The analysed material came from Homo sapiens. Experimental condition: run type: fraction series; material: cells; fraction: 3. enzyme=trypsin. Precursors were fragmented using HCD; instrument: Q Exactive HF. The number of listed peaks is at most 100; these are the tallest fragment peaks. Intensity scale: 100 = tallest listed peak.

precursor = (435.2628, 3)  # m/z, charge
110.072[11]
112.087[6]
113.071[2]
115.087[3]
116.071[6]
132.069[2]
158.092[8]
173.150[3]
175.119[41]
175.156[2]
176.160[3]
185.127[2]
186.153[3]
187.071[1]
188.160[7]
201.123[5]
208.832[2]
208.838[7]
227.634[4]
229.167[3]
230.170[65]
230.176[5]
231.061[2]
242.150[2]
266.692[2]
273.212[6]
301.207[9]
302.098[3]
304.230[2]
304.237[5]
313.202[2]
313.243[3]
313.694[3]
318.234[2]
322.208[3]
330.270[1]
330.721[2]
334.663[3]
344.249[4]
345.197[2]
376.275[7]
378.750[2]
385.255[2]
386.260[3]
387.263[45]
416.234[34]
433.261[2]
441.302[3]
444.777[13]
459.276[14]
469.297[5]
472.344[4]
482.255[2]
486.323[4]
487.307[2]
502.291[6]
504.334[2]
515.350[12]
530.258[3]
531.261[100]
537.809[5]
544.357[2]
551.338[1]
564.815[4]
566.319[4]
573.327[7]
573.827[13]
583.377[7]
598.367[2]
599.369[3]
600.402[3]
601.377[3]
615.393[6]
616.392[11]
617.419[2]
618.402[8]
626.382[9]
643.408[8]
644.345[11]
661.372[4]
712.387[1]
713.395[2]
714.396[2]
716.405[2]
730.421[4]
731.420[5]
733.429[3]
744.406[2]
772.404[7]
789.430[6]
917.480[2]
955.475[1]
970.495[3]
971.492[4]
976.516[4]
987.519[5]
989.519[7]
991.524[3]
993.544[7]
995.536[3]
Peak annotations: y1 +R (175.119), y2(2+) +K(+229.16) (266.692), y3(2+) +Q (330.721), y4(2+) +I (387.263), y5(2+) +D (444.777), y6(2+) +D (502.291), b1 +(+229.16)-A (301.207), b2 +D (416.234), b3 +D (531.261), b4 +I (644.345), b5 +Q (772.404), y1-NH3 (158.092), y2-NH3 (515.350), y3-NH3 (643.408), y3-NH3(2+) (322.208), y4-NH3(2+) (378.750), a1 (273.212), a5 (744.406), internal-DD (231.061), internal-IQ (242.150), internal-QK(+229.16) (486.323), imm R-NH3 (112.087), cleaved tag (230.170)
Peptide matches:
1. (+229.16)-ADDIQK(+229.16)R (moderate, 70%)
2. (+229.16)-ADDLQK(+229.16)R (very weak, 25%)
These differ only by I and L, which have the same mass.